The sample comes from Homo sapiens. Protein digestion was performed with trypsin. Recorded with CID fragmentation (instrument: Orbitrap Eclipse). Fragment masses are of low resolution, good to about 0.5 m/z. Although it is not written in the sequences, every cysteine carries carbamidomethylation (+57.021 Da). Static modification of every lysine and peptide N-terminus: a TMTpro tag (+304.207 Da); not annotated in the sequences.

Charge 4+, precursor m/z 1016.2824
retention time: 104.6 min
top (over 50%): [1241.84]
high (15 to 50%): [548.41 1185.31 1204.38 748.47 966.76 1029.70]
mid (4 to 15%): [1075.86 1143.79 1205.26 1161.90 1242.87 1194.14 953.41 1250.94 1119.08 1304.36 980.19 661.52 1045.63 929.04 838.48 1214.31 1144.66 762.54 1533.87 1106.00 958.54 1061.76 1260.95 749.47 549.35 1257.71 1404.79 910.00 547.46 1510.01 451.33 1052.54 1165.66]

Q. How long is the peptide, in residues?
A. Residue count: 31.

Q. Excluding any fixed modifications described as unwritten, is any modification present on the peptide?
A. Modifications to report: none.

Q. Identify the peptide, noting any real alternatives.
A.
  CGLLPISPEALSLGEVAYHDYHGILVDEEEK - high

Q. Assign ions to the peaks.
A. 451.33: y(1) | 748.47: b(4) | 749.47: b(4) isotope | 838.48: y(4) | 910.00: b(22) 3+ | 929.04: b(23) 3+ | 953.41: y(5) | 958.54: b(6) | 966.76: b(24) 3+ | 1029.70: y(25)-H2O 3+ | 1045.63: b(7) | 1052.54: y(6) | 1061.76: y(15) 2+ | 1075.86: b(27) 3+ | 1161.90: b(29) 3+ | 1165.66: y(7) | 1194.14: y(30)-H2O 3+ | 1204.38: y(18) 2+ | 1214.31: b(20) 2+ | 1304.36: y(20) 2+

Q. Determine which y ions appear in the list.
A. y1, y4, y5, y6, y7, y15, y18 and y20.